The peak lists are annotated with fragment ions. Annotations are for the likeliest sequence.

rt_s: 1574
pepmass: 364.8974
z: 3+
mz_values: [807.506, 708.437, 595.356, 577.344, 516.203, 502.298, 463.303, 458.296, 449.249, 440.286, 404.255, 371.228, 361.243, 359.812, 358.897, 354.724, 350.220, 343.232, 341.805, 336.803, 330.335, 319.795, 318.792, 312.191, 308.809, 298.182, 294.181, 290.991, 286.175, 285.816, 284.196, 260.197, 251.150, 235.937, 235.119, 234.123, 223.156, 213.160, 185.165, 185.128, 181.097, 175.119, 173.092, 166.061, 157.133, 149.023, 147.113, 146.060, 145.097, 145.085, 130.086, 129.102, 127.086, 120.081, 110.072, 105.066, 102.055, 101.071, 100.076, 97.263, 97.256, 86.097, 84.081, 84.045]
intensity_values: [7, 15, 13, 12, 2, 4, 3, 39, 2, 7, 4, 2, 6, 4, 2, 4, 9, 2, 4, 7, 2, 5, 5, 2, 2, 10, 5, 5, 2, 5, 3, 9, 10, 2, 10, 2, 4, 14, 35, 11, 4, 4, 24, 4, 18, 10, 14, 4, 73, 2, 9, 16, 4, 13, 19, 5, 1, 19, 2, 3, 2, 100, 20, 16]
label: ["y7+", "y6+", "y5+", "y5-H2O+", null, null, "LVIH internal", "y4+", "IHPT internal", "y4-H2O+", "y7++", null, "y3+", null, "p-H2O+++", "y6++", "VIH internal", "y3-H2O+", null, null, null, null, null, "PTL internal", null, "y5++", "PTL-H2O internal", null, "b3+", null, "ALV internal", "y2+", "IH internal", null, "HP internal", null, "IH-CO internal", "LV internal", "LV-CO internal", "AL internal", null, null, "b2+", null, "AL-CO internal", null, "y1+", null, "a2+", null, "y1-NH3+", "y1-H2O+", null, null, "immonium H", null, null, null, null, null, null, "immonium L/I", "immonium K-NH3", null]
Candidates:
#1 TALVIHPTLK (confidence 0.99)
PTMs: none
Formula: C51H89N13O13
Calculated monoisotopic mass: 1091.6703 Da
Error: +0.1 ppm
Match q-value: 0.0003
Stretches of unproven order: T1-A2

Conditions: The protein sample was treated with trypsin for digestion. Ions fragmented via HCD.